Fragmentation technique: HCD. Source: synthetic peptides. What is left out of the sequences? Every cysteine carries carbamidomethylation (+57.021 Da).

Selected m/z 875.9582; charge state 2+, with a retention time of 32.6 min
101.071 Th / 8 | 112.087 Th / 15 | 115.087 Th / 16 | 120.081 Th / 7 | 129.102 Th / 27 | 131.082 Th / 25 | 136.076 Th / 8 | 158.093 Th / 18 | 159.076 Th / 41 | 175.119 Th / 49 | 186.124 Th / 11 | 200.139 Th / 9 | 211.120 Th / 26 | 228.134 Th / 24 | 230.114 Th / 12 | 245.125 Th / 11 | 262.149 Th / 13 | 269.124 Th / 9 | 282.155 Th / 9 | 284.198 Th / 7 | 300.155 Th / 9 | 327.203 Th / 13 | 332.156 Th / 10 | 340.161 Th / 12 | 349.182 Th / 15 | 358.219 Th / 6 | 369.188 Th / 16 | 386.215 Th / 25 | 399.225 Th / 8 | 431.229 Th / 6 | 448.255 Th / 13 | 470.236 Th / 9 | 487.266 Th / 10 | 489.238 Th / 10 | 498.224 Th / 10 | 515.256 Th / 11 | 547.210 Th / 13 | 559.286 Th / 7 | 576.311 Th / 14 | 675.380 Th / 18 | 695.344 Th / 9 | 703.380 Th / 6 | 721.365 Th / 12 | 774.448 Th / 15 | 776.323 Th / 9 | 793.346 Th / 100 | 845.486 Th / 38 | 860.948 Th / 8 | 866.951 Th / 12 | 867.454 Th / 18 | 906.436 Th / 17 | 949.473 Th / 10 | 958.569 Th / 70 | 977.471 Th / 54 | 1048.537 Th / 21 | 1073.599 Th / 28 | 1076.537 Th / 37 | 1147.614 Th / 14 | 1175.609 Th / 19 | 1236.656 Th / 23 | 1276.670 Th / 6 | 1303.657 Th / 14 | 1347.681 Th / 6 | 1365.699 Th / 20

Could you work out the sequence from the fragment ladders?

The precursor is at m/z 875.9582, its charge is 2+, and its neutral mass is 1749.902 Da.

y series from the C-terminal end, starting value H2O + H+ (19.018):
y1 175.119: +156.101 = R
y2 262.149: +87.030 = S
y3 349.182: +87.033 = S
y4 448.255: +99.073 = V
y5 576.311: +128.056 = Q
y6 675.380: +99.069 = V
y7 774.448: +99.068 = V
y8 845.486: +71.038 = A
y9 958.569: +113.083 = L/I
y10 1073.599: +115.030 = D
y11 1236.656: +163.057 = Y
y12 1365.699: +129.043 = E
From the last y ion to the whole peptide (MH+): 385.21 = a gap (residues unknown)

The b series is read from the N-terminus and starts from a proton (1.007):
b2 159.076: +158.069 = a gap (could be A + S, or G + T, in either order)
b3 230.114: +71.038 = A
b4 386.215: +156.101 = R
b5 515.256: +129.041 = E
b7 793.346: +278.090 = a gap (could be D + Y, or F + M, or M + M(+15.99), in either order)
b8 906.436: +113.090 = L/I
b9 977.471: +71.035 = A
b10 1076.537: +99.066 = V
b11 1175.609: +99.072 = V
b12 1303.657: +128.048 = Q

Together the steps give <gap 158.069>AREYDLAVVQVSSR, with each open stretch written as its mass. L is written for L/I.

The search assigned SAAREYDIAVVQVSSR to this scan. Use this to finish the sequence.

158.069: SA, 158.069 by calculation
The peptide's calculated mass is 1749.901 Da.

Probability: 99%
Marked peaks: imm. Q (101.071); imm. R-NH3 (112.087); a2 (131.082); imm. Y (136.076); y1-NH3 (158.093); b2 (159.076); y1 (175.119); int(VQ-CO) (200.139); int(VQ) (228.134); b3 (230.114); y2-NH3 (245.125); y2 (262.149); int(IAV) (284.198); int(DIA) (300.155); int(VVQ) (327.203); y3-NH3 (332.156); y3 (349.182); a4 (358.219); b4-NH3 (369.188); b4 (386.215); int(DIAV) (399.225); y4-NH3 (431.229); y4 (448.255); a5 (487.266); b9++ (489.238); b5-NH3 (498.224); b5 (515.256); y5-NH3 (559.286); y5 (576.311); y6 (675.380); y7 (774.448); b7-NH3 (776.323); b7 (793.346); y8 (845.486); prec-H2O++ (866.951); prec-NH3++ (867.454); b8 (906.436); a9 (949.473); y9 (958.569); b9 (977.471); a10 (1048.537); y10 (1073.599); b10 (1076.537); a11 (1147.614); b11 (1175.609); y11 (1236.656); b12 (1303.657); y12-H2O (1347.681); y12 (1365.699)